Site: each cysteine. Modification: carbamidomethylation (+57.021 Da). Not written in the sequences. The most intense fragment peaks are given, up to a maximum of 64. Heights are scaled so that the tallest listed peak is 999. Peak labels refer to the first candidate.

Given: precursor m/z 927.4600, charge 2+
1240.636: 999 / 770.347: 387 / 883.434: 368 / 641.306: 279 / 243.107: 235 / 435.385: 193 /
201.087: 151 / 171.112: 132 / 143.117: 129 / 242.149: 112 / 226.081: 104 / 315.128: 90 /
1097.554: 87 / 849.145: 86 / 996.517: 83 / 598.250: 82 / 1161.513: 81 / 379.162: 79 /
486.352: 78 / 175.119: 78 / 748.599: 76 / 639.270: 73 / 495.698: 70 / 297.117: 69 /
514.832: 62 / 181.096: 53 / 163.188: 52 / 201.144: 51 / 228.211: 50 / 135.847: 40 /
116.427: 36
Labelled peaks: y1 = 175.12, y5 = 641.31, y6 = 770.35, y7 = 883.43, y8 = 996.52, y10 = 1240.64, b2 = 171.11, b3 = 242.15, a2 = 143.12, int. AE = 201.09, int. NQ = 243.11, int. AEN-H2O = 297.12, int. AEN = 315.13
Likeliest peptide: AVAENQPFLIEAMTYR as its M+1 isotope (0.65); AVAEN(deam)QPFLIEAMTYR (0.15); AVAENQ(deam)PFLIEAMTYR (0.05)
Protein's organism: Homo sapiens

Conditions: The sample was obtained from Homo sapiens. Proteins were cut into peptides with trypsin. Fragmentation by HCD.